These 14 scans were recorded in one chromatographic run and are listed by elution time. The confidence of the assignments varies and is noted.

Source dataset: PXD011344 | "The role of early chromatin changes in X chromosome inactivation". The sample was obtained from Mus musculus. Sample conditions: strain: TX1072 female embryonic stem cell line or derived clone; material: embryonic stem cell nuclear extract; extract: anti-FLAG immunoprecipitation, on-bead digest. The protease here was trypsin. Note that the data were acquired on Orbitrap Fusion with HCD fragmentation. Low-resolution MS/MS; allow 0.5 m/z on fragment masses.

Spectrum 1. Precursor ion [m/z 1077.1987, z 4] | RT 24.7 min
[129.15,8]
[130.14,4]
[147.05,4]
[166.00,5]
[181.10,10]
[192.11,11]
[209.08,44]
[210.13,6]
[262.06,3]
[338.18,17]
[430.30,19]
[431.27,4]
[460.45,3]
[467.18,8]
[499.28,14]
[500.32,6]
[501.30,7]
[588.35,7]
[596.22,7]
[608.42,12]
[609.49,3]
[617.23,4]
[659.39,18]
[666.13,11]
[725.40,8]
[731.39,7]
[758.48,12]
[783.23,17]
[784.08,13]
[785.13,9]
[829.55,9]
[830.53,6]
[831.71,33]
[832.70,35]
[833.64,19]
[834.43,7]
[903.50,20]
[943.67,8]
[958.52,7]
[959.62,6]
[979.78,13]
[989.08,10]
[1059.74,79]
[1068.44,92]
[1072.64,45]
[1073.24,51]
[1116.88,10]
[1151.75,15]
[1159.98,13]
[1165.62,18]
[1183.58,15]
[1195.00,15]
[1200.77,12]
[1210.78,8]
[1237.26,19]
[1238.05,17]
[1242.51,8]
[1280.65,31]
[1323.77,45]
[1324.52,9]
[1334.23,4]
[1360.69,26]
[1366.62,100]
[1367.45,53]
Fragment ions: 147.05 (y1 +K), 430.30 (y4 +PSV), 501.30 (y5 +A), 588.35 (y6 +S), 659.39 (y7 +A), 758.48 (y8 +V), 829.55 (y9 +A), 958.52 (y10 +E), 608.42 (y12^2+ +KE), 666.13 (y13^2+ +D), 989.08 (y19^2+), 1237.26 (y33^3+), 1280.65 (y34^3+ +E), 209.08 (b2 +AH), 338.18 (b3 +E), 467.18 (b4 +E), 596.22 (b5 +E), 725.40 (b6 +E), 1200.77 (b20^2+), 129.15 (y1-18), 181.10 (a2), 1072.64 (p-18^4+), 431.27 (y4 iso1), 830.53 (y9 iso1)
Assignment: AHEEEEEEEEENRDEEEGEATTEEDDKEEAVASAPSVK selected as M+1 (prob. 50%); AHEEEEEEEEEN[Deamidated]RDEEEGEATTEEDDKEEAVASAPSVK (prob. 30%); other (prob. 20%)

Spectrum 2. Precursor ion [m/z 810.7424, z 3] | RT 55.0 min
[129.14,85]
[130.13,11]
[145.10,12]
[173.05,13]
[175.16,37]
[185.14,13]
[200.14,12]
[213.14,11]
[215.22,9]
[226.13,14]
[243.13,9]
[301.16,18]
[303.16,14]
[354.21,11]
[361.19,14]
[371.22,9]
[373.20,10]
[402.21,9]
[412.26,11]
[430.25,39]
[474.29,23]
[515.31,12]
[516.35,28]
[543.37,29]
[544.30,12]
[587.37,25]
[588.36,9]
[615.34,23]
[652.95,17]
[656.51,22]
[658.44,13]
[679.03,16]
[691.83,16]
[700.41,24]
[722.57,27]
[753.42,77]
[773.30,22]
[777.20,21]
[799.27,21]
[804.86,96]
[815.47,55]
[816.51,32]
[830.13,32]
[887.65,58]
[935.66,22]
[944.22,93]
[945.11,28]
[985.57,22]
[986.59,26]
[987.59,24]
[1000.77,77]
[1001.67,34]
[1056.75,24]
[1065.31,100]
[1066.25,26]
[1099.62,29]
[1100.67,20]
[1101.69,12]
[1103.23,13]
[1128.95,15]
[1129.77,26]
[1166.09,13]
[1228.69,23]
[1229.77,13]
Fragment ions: 175.16 (y1 +R), 543.37 (y5), 656.51 (y6 +I), 986.59 (y9 +TNN[Deamidated]), 1099.62 (y10 +I), 373.20 (b11^3+), 402.21 (b12^3+ +S), 773.30 (b15^2+ +QIT), 1128.95 (b22^2+), 985.57 (b10-18), 935.66 (b18-18^2+), 804.86 (p-18^3+), 544.30 (y5 iso1), 1100.67 (y10 iso1)
Assignment: DARKACADATLSQITNN[Deamidated]IDPVGR (prob. 35%); DARKACADATLSQITN[Deamidated]NIDPVGR (prob. 5%); other (prob. 60%)
Same sequence; the site is what is uncertain.

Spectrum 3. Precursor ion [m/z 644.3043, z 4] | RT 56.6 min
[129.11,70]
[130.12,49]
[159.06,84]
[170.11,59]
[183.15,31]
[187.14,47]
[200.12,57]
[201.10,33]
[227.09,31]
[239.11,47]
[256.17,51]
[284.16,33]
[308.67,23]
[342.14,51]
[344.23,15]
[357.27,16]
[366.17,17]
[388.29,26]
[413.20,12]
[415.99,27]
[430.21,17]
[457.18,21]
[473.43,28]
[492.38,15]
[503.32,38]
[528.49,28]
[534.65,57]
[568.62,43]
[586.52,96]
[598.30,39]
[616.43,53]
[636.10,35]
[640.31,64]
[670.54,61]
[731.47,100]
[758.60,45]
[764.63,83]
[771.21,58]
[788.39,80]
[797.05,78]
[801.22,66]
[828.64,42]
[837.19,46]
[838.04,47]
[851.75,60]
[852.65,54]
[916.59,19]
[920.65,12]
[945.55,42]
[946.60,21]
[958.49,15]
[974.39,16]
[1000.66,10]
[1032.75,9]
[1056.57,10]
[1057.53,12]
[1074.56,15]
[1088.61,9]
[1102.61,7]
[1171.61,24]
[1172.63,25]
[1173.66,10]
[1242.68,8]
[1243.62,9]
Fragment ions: nothing assigned
Assignment: none found

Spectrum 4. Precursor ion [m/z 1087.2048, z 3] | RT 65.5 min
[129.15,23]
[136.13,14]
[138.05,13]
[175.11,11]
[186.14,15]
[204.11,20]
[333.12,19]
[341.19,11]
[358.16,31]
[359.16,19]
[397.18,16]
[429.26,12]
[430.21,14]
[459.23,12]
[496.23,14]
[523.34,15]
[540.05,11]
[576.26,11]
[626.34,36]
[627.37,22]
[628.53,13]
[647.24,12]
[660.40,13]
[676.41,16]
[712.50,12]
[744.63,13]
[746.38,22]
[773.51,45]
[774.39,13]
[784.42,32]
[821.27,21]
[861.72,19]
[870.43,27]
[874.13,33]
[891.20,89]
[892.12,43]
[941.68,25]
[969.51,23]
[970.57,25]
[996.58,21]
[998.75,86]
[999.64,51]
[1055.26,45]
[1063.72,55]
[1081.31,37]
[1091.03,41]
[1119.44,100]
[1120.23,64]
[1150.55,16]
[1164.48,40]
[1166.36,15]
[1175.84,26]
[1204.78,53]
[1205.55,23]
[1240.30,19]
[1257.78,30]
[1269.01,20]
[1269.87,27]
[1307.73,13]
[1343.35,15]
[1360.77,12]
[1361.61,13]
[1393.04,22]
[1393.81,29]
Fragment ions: 358.16 (y3 +PNK), 429.26 (y4 +A), 970.57 (y19^2+), 998.75 (y20^2+ +G), 1055.26 (y21^2+ +I), 1091.03 (y22^2+ +A), 1119.44 (y23^2+ +G), 784.42 (y24^3+ +I), 1204.78 (y25^2+ +G), 1393.04 (y28^2+ +TM[Oxidation]E), 333.12 (b3 +FGQ), 1150.55 (b12), 129.15 (y1-18), 341.19 (y3-17), 576.26 (y5 or b6), 891.20 (y17^2+ or b9-18), 1269.01 (y26^2+ or b27-18^2+)
Assignment: FGQAATM[Oxidation]EGIGAIGGTPPAFN[Deamidated]RPAPGAEFAPNK (prob. 45%); FGQAATM[Oxidation]EGIGAIGGTPPAFNRPAPGAEFAPN[Deamidated]K (prob. 30%); FGQAATM[Oxidation]EGIGAIGGTPPAFNRPAPGAEFAPNK selected as M+1 (prob. 5%); other (prob. 20%)

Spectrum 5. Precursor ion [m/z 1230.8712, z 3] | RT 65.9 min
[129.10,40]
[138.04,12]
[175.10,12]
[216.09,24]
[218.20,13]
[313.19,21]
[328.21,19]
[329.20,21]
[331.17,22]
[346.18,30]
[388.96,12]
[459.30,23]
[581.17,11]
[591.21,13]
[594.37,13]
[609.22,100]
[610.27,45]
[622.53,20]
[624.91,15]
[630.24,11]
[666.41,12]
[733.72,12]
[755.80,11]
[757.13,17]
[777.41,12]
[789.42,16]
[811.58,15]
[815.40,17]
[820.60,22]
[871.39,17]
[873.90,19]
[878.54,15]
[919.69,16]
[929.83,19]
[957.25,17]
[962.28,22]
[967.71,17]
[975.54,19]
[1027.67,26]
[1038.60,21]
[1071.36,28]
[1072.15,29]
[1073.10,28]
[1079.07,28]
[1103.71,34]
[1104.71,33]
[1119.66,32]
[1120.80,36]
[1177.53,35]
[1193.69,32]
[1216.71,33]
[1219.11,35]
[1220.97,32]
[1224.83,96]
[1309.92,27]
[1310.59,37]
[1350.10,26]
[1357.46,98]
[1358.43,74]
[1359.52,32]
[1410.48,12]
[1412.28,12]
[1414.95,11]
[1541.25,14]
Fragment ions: 218.20 (y2 +AK), 346.18 (y3 +Q), 459.30 (y4 +I), 878.54 (y7 +QQY), 624.91 (y10^2+ +KEL), 755.80 (y12^2+ +FD), 1216.71 (y21^2+), 811.58 (y21^3+), 1309.92 (y23^2+ +GE), 1410.48 (y25^2+ +SD), 1027.67 (y27^3+ +PY), 216.09 (b2 +SK), 331.17 (b3 +D), 609.22 (b5 +YD), 1071.36 (b9), 975.54 (b18^2+), 1220.97 (b22^2+), 129.10 (y1-18), 328.21 (y3-18), 329.20 (y3-17), 313.19 (b3-18), 591.21 (b5-18), 610.27 (b5 iso1)
Assignment: SKDYDPYSDGETCSQGSEDNFDKELQQYIQAK selected as M+2 (prob. 95%)
Order not fixed by the main ion series: S1-K2, Y4-D5, P6-Y7, S8-D9, G10-E11, T12-E18, D19-N20, F21-D22, K23-L25, Q26-Y28, A31-K32

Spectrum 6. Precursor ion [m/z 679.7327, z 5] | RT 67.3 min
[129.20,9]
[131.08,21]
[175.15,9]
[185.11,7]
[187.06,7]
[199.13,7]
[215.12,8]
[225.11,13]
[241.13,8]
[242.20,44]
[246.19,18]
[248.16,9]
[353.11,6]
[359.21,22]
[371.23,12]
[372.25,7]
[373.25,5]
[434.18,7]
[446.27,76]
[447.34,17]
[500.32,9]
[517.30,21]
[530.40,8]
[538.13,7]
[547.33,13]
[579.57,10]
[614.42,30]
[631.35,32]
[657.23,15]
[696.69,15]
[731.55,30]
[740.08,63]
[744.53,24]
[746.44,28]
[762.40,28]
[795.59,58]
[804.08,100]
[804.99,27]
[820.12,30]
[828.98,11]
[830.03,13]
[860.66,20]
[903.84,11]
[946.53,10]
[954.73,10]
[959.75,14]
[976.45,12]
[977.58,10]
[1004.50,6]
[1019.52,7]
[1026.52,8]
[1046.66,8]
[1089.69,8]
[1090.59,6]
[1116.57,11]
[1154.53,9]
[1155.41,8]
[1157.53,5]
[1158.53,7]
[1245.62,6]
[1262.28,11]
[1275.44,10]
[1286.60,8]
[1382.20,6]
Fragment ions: 175.15 (y1 +R), 246.19 (y2 +A), 359.21 (y3 +L), 446.27 (y4 +S), 517.30 (y5 +A), 746.44 (y7 +DN), 696.69 (y12^2+), 740.08 (y13^2+ +S), 804.08 (y14^2+ +Q), 860.66 (y15^2+ +L), 954.73 (y17^2+ +ST), 242.20 (b2 +LQ), 371.23 (b3 +E), 500.32 (b4 +E), 1157.53 (b9), 579.57 (b9^2+), 1286.60 (b10 +E), 1275.44 (b21^2+), 225.11 (b2-17), 828.98 (b14-18^2+), 631.35 (y6 or b5), 447.34 (y4 iso1)
Assignment: LQEEMLQREEAESTLQSFRQDVDNASLAR selected as M+1 (prob. 80%); LQEEMLQREEAESTLQSFRQ[Deamidated]DVDNASLAR (prob. 10%); other (prob. 10%)
The 1 Da shift has two readings: isotope or deamidation.

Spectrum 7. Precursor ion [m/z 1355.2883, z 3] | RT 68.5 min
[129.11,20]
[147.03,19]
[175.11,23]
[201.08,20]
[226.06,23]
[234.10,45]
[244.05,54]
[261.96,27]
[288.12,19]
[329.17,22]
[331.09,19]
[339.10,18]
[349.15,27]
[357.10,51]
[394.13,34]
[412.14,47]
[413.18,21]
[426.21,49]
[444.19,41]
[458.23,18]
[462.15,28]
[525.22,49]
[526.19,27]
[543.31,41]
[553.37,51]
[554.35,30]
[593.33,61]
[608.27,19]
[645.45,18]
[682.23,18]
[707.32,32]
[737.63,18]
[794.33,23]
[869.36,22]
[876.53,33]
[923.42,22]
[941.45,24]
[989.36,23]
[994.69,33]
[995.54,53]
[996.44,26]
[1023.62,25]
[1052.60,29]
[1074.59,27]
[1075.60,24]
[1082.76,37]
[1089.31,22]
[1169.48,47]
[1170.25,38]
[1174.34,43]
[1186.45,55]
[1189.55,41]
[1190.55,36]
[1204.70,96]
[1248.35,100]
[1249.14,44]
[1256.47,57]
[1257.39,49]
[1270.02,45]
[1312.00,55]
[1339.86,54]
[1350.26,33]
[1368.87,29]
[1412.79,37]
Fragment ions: 349.15 (y3 +DSK), 593.33 (y5 +PF), 707.32 (y6 +N), 794.33 (y7 +S), 923.42 (y8 +E), 1052.60 (y9 +E), 1189.55 (y10 +H), 1204.70 (y21^2+), 1248.35 (y22^2+ +S), 1312.00 (y23^2+ +Q), 1368.87 (y24^2+ +L), 175.11 (b2 +SS), 261.96 (b3 +S), 462.15 (b5 +LS), 129.11 (y1-18), 331.09 (y3-18), 444.19 (b5-18), 543.31 (b6-18), 147.03 (y1 or a2), 234.10 (y2 or a3), 1190.55 (y10 iso1)
Assignment: SSSLSVTTDFSESLQSPYTESKEVN[Deamidated]GIHEESNPFDSK (prob. 65%); other (prob. 35%)

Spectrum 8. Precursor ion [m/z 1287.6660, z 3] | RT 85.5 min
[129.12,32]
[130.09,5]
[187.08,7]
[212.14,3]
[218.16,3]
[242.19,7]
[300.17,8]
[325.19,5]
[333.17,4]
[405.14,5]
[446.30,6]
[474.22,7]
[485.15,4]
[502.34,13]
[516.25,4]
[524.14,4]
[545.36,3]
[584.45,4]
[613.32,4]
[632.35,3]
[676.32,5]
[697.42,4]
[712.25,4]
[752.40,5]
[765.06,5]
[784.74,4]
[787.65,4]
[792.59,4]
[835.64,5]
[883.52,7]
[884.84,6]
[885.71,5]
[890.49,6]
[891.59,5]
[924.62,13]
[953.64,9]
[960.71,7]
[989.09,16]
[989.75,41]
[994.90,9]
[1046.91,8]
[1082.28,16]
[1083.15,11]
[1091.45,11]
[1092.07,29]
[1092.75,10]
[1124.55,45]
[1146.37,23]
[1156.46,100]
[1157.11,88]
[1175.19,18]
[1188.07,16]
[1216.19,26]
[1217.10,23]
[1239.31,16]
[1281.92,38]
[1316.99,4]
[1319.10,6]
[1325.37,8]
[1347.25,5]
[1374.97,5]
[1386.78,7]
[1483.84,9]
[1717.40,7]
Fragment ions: 333.17 (y3 +ADK), 446.30 (y4 +L), 545.36 (y5 +V), 632.35 (y6 +S), 890.49 (y9 +GNS), 884.84 (y18^2+), 953.64 (y19^2+ +H), 1374.97 (y27^2+), 1188.07 (y34^3+), 187.08 (b2 +DA), 300.17 (b3 +I), 752.40 (b7), 883.52 (b8 +M), 613.32 (b11^2+ +QTL), 1046.91 (b19^2+), 1082.28 (b20^2+ +A), 1325.37 (b25^2+), 129.12 (y1-18), 1216.19 (y24-18^2+)
Assignment: DAIKPNLMQTLEGTPVFVHAGPFANIAHGNSSVLADK selected as M+1 (prob. 50%); DAIKPNLMQTLEGTPVFVHAGPFAN[Deamidated]IAHGNSSVLADK (prob. 15%); DAIKPNLMQTLEGTPVFVHAGPFANIAHGN[Deamidated]SSVLADK (prob. 5%); other (prob. 30%)

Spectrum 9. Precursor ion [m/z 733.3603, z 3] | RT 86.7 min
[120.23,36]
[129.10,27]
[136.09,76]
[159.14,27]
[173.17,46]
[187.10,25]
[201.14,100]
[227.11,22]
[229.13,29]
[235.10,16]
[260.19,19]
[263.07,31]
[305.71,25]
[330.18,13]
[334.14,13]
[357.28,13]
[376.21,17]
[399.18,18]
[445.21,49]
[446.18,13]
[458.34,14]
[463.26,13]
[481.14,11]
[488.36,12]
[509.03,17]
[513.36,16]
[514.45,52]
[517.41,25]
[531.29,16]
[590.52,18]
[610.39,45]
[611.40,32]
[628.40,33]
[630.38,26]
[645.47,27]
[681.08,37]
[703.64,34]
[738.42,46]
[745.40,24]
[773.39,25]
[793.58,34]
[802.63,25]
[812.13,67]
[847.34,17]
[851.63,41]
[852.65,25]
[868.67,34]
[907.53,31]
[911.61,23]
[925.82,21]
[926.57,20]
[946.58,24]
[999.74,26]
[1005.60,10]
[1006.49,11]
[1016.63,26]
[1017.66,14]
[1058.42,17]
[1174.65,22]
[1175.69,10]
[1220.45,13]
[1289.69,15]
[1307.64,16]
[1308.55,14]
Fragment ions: 260.19 (y2 +LK), 517.41 (y4 +KE), 630.38 (y5 +I), 745.40 (y6 +D), 1016.63 (y9 +GTI), 509.03 (y9^2+), 1174.65 (y11 +GT), 1289.69 (y12 +D), 645.47 (y12^2+), 681.08 (y13^2+ +A), 738.42 (y14^2+ +D), 812.13 (y15^2+ +F), 868.67 (y16^2+ +L), 925.82 (y17^2+ +D), 999.74 (y18^2+ +F), 201.14 (b2 +EA), 463.26 (b4 +FD), 129.10 (y1-18), 330.18 (b3-18), 445.21 (b4-18), 1006.49 (b9-18), 173.17 (a2), 120.23 (imm. F), 446.18 (b4-18 iso1), 1017.66 (y9 iso1), 1175.69 (y11 iso1)
Assignment: EAFDLFDADGTGTIDIKELK (prob. 90%)
Order not fixed by the main ion series: E1-A2, G10-T11, G12-I14, K17-E18, L19-K20

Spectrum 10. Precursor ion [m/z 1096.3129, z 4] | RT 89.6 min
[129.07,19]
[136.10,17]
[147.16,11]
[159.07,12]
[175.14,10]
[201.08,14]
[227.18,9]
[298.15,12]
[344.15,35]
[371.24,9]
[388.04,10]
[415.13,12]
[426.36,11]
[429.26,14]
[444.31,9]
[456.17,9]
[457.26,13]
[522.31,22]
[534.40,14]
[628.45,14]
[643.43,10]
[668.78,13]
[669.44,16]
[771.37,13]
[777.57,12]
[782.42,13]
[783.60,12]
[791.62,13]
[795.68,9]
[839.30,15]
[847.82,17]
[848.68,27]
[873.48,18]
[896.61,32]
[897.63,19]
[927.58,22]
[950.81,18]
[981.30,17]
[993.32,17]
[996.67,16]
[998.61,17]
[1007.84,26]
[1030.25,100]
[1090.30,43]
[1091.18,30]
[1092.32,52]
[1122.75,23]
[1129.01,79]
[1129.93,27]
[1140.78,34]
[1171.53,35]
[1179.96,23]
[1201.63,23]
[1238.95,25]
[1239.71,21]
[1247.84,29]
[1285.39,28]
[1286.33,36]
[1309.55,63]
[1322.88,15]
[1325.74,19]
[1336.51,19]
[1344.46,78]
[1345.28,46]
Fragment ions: 147.16 (y1 +K), 522.31 (y4 +PYD), 669.44 (y5 +F), 782.42 (y6 +L), 1122.75 (y9 +PKD), 1092.32 (y19^2+), 1344.46 (y23^2+), 1129.01 (y29^3+), 1171.53 (y30^3+ +K), 344.15 (b3 +IDD), 457.26 (b4 +I), 643.43 (b6 +AD), 771.37 (b8 +GA), 998.61 (b10 +VK), 201.08 (a2), 896.61 (b17^2+ or y23^3+), 136.10 (imm. Y)
Assignment: IDDIADGAVKPPPNKYPIFFFGTHETAFLGPKDLFPYDK selected as M+1 (prob. 98%)
Order not fixed by the main ion series: I1-D3, A5-D6, G7-A8, P11-Y16, P17-F20, F21-G30, P31-D33, P36-D38

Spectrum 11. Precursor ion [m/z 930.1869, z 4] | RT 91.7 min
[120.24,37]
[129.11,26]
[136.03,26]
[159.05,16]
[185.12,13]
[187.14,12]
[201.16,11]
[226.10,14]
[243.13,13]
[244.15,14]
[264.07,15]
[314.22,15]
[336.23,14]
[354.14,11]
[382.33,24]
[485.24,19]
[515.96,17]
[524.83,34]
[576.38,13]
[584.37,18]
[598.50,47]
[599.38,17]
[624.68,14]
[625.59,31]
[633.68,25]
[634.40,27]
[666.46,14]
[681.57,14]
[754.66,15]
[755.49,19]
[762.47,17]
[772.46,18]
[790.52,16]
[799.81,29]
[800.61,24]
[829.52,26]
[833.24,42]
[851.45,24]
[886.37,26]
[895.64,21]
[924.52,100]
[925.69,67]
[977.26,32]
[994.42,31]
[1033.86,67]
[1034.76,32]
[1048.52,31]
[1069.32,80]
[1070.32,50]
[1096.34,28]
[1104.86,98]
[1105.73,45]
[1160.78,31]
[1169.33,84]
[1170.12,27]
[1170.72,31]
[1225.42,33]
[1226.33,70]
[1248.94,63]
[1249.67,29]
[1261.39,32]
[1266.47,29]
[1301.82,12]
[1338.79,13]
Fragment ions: 762.47 (y6), 666.46 (y11^2+), 1033.86 (y17^2+), 1069.32 (y18^2+ +A), 1104.86 (y19^2+ +A), 1169.33 (y20^2+ +E), 1225.42 (y21^2+ +L), 1261.39 (y22^2+ +A), 1048.52 (b8), 524.83 (b8^2+), 598.50 (b9^2+ +F), 1266.47 (b10 +A), 790.52 (b13^2+ +LEA), 129.11 (y1-18), 243.13 (b2-17), 120.24 (imm. F), 136.03 (imm. Y)
Assignment: QMREMEENFALEAANYQDTIGRLQDEIQNMK selected as M+2 (prob. 60%); QMREMEENFALEAANYQDTIGRLQDEIQN[Deamidated]MK selected as M+1 (prob. 10%); QMREMEENFALEAANYQDTIGRLQDEIQ[Deamidated]NMK selected as M+1 (prob. 5%); other (prob. 25%)
The 1 Da shift has two readings: isotope or deamidation.

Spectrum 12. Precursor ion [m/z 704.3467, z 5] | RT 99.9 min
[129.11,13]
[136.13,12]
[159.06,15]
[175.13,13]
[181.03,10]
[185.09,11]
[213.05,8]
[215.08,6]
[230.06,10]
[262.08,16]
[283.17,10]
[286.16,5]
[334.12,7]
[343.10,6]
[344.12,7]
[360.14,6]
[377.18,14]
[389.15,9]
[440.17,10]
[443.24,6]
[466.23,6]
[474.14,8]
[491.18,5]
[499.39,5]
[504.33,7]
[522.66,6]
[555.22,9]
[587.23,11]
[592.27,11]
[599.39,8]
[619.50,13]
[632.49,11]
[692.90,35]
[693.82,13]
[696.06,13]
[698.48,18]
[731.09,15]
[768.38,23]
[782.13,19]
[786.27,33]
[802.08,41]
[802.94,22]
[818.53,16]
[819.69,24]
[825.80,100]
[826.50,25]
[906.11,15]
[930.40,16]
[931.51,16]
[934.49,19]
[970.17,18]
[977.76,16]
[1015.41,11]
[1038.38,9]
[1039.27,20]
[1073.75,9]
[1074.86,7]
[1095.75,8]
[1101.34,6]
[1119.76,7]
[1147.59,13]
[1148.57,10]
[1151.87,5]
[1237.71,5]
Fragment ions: 175.13 (y1 +R), 389.15 (y3 +VD), 504.33 (y4 +D), 632.49 (y5 +K), 818.53 (y6 +W), 931.51 (y7 +L), 466.23 (y7^2+), 1147.59 (y9 +SE), 906.11 (y15^2+), 970.17 (y16^2+ +Q), 1038.38 (y17^2+ +H), 692.90 (y17^3+), 1151.87 (y19^2+ +LL), 768.38 (y19^3+), 802.08 (y20^3+ +T), 1237.71 (y21^2+ +A), 825.80 (y21^3+), 977.76 (y25^3+), 262.08 (b2 +NM[Oxidation]), 377.18 (b3 +D), 474.14 (b4 +P), 587.23 (b5 +L), 930.40 (b8 +NDN), 360.14 (b3-17), 1015.41 (a9 or y26^3+), 159.06 (imm. W), 1148.57 (y9 iso1)
Assignment: NM[Oxidation]DPLNDNIATLLHQSSDKFVSELWKDVDR selected as M+1 (prob. 85%); other (prob. 15%)
Order not fixed by the main ion series: N1-M2, N6-N8, S16-V21, S22-E23, V28-D29

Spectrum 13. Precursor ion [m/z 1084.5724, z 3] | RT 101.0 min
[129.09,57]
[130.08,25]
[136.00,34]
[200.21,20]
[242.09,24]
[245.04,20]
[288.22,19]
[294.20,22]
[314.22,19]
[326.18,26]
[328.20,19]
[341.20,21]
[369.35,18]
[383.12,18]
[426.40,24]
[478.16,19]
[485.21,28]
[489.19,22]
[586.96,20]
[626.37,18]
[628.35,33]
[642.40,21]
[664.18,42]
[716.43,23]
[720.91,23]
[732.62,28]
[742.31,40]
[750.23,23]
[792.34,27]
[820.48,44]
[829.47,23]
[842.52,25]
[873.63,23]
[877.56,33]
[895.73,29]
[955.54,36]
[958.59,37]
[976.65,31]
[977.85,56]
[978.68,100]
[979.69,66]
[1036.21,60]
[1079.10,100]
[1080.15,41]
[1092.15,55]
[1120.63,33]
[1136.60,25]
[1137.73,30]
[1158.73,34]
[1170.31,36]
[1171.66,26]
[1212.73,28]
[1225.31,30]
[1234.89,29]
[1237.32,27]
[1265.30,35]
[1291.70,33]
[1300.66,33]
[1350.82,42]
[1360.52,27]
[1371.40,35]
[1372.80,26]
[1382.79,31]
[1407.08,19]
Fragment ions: 489.19 (y4), 245.04 (y4^2+), 716.43 (y6 +KV), 829.47 (y7 +L), 958.59 (y8 +E), 586.96 (y10^2+ +VD), 1300.66 (y11 +Q), 242.09 (b2 +KL), 626.37 (b6), 955.54 (b9 +TDL), 478.16 (b9^2+), 664.18 (b12^2+ +QDQ), 820.48 (b15^2+ +IAE), 976.65 (b18^2+ +LQA), 129.09 (y1-18), 842.52 (b8 or y22^3+)
Assignment: KLD[Dehydrated]GETTDLQDQIAELQAQVDELKVQLTK (prob. 25%); KLDGE[Dehydrated]TTDLQDQIAELQAQVDELKVQLTK (prob. 20%); KLDGET[Dehydrated]TDLQDQIAELQAQVDELKVQLTK (prob. 15%); KLDGETTD[Dehydrated]LQDQIAELQAQVDELKVQLTK (prob. 15%); other (prob. 25%)
Same sequence; the site is what is uncertain.

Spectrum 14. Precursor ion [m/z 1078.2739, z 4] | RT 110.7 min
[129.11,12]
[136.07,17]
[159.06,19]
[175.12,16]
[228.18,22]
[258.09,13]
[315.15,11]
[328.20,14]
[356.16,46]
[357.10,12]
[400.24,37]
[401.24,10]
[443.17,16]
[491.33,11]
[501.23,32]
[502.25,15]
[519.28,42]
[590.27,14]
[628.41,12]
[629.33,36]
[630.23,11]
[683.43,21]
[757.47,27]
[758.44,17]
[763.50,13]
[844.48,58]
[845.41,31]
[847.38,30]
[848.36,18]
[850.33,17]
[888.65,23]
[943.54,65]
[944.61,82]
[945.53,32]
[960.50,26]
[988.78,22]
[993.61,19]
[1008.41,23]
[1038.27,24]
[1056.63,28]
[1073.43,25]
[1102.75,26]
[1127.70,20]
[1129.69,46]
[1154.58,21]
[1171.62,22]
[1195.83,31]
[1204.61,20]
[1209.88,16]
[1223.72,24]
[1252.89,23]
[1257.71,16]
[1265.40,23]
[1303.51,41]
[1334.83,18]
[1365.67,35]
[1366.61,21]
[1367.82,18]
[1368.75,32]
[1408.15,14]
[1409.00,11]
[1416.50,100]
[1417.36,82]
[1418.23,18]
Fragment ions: 175.12 (y1 +R), 400.24 (y3 +PQ), 501.23 (y4 +T), 629.33 (y5 +Q), 757.47 (y6 +Q), 844.48 (y7 +S), 943.54 (y8 +V), 1056.63 (y9 +I), 1127.70 (y10 +A), 988.78 (y17^2+), 1038.27 (y18^2+ +V), 1102.75 (y19^2+ +E), 1195.83 (y20^2+ +W), 1303.51 (y22^2+ +TD), 1416.50 (y24^2+ +PE), 228.18 (b2 +VQ), 356.16 (b3 +Q), 519.28 (b4 +Y), 763.50 (b6 +PF), 993.61 (b8 +TE), 1365.67 (b11 +DQE), 328.20 (a3), 491.33 (a4), 136.07 (imm. Y), 159.06 (imm. W), 357.10 (b3 iso1), 401.24 (y3 iso1), 630.23 (y5 iso1), 845.41 (y7 iso1), 1366.61 (b11 iso1)
Assignment: VQQYPFTEDQEIPETDWEVYLRETAN[Deamidated]AIVSQQTPQR (prob. 80%); other (prob. 20%)